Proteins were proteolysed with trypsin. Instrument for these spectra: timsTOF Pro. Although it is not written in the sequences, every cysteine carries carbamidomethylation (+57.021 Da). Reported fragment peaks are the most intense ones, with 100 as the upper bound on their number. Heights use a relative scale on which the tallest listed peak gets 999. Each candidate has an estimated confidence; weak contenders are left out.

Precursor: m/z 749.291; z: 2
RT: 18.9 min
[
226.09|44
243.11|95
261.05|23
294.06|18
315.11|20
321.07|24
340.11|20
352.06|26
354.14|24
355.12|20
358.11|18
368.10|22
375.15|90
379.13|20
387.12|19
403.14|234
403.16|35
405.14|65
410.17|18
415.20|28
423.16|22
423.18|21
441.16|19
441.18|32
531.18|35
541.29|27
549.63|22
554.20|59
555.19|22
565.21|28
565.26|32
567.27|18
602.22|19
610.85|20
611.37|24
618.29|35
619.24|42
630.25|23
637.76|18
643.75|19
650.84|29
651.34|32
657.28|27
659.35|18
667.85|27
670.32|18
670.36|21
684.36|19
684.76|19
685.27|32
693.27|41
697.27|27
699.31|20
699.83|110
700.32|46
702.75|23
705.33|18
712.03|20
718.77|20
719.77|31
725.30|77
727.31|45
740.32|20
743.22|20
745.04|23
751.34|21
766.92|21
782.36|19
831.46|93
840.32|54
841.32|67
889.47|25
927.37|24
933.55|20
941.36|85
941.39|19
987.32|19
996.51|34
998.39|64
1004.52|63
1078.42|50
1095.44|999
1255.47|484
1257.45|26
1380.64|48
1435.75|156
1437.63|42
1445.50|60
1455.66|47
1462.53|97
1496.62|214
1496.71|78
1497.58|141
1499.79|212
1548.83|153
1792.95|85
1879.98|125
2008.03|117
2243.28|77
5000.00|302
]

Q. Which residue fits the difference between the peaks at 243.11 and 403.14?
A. The residue matching the gap of 160.03 is cysteine (C) with carbamidomethylation, residue mass 160.03.

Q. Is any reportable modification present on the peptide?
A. None to report.

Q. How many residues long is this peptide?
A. It contains 12 residues.

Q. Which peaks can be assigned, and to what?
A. 565.26 is y4, 840.32 is y6, 941.36 is y7, 998.39 is y8, 1095.44 is y9, 1255.47 is y10, 243.11 is b2, 403.14 is b3, 619.24 is y10-H2O^2, 375.15 is a3, 1497.58 is precursor, 315.11 is int. CPG, 531.18 is int. PGTDC

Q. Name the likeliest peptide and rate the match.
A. NQCPGTDCCMVR (99%)

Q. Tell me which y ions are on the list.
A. y4, y6, y7, y8, y9 and y10.

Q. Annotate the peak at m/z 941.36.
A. At m/z 941.36 the ion is y7, which denotes the last 7 residues (TDCCMVR), charge 1+.

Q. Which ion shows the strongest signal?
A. m/z 1095.44 = y9; the last 9 residues (PGTDCCMVR), charge 1+.